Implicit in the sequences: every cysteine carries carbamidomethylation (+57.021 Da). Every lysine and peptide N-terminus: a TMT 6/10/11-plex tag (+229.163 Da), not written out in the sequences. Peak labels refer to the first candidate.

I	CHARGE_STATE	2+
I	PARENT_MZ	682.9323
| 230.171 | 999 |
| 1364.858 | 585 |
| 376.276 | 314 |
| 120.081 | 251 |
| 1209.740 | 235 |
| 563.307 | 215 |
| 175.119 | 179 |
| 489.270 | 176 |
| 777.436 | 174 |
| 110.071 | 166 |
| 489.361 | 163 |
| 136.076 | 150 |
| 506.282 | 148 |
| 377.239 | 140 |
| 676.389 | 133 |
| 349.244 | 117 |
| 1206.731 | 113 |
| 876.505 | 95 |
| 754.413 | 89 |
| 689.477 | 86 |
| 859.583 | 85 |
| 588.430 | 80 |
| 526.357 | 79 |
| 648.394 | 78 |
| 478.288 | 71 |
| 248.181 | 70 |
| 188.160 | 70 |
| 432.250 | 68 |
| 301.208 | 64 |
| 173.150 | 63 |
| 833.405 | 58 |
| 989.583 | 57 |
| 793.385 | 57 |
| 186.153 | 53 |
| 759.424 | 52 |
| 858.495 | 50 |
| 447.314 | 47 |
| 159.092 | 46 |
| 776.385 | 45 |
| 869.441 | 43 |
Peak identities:
  120.081 immonium F
  230.171 cleaved tag
  349.244 a1
  376.276 y1
  377.239 b1
  478.288 a2
  489.361 y2
  506.282 b2
  563.307 b3
  588.430 y3
  648.394 a4
  676.389 b4
  689.477 y4
  759.424 b5-18
  777.436 b5
  858.495 b6-18
  859.583 y6
  876.505 b6
  989.583 b7
  1364.858 precursor
Matches:
* FEGLTVLK, 99%
Modifications: only the fixed ones; Molecular formula: C59[13C]8H111N11[15N]2O16; Explained intensity: 68%; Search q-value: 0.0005; Protein's organism: Homo sapiens; Observed mass: 1363.850 Da

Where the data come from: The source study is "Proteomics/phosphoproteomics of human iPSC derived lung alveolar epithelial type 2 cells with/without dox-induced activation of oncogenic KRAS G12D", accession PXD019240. This sample is of Homo sapiens origin. Experimental condition: strain: iPSC line with NKX2-1 GFP and SFTPC tdTomato reporters; material: iPSC-derived alveolar epithelial type 2 cells; genotype: doxycycline-inducible KRAS G12D in AAVS1; extract: whole proteome; tmt mix: doxycycline vs vehicle. Protein cleavage by trypsin. The spectra were recorded on Q Exactive HF-X. Multiply charged fragments may be listed at their singly charged m/z, since the data were charge-deconvoluted.